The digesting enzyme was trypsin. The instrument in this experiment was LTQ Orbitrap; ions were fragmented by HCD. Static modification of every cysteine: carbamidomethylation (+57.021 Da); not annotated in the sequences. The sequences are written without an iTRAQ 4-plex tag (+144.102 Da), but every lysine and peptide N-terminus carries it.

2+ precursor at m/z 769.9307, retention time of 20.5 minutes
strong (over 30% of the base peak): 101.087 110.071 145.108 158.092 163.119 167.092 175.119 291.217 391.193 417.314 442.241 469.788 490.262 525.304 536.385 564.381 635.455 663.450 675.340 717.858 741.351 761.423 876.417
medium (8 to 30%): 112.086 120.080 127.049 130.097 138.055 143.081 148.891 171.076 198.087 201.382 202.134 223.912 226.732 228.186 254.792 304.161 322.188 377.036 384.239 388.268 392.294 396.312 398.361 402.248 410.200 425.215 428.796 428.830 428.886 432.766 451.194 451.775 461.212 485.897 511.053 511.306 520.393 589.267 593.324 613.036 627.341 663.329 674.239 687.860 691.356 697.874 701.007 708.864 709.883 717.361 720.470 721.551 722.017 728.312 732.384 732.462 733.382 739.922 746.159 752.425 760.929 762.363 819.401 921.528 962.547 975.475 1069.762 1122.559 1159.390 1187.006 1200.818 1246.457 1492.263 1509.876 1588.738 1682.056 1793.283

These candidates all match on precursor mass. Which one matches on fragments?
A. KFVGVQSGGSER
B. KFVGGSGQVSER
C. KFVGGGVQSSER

Candidate B.

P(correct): 99%
Ions assigned: 175.119 y1; 304.161 y2; 391.193 y3; 490.262 y4; 675.340 y6; 762.363 y7; 819.401 y8; 410.200 y8++; 876.417 y9; 975.475 y10; 1122.559 y11; 417.314 b1; 564.381 b2; 663.450 b3; 720.470 b4; 432.766 b6++; 921.528 b7; 525.304 b8++; 158.092 y1-NH3; 536.385 a2; 635.455 a3; 760.929 precursor-H2O++; 761.423 precursor-NH3++; 112.086 imm. R-NH3; 120.080 imm. F; 145.108 whole tag